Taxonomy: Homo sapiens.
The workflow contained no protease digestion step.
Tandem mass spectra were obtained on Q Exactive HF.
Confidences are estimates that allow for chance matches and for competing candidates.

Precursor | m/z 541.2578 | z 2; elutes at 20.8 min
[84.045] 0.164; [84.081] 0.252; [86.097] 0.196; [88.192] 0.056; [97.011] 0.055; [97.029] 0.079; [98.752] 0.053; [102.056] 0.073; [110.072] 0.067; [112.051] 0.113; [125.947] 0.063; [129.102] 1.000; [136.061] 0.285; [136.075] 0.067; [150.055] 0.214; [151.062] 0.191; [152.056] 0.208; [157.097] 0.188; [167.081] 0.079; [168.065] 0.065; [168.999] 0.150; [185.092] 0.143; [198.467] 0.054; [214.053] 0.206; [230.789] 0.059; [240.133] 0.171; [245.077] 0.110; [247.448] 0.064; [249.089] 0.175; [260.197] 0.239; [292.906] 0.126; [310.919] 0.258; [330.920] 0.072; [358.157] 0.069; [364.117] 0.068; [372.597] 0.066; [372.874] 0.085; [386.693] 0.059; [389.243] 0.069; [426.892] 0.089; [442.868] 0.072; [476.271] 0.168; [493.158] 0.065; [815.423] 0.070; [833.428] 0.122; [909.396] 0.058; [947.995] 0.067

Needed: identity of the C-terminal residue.
Leucine or isoleucine (L/I).

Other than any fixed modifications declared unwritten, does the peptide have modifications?
Yes, oxidation on M2.

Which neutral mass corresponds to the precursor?
A neutral mass of 1080.501 Da follows from (m/z − 1.00728) × 2.

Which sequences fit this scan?
TM[+15.9949]DEISEKL [99%]

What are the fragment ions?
[(84.081, "imm(K-NH3)"), (260.197, "y2"), (86.097, "imm(L/I)"), (249.089, "b2"), (476.271, "y4"), (84.045, "imm(E-H2O)"), (185.092, "b2-CH4SO"), (833.428, "y7"), (102.056, "imm(E)"), (815.423, "y7-H2O"), (389.243, "y3"), (364.117, "b3"), (493.158, "b4")]

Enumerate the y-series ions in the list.
y2, y3, y4 and y7.

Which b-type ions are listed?
b2, b3 and b4.

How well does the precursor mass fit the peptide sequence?
By calculation the m/z is 541.2577, which means an error of +0.1 ppm.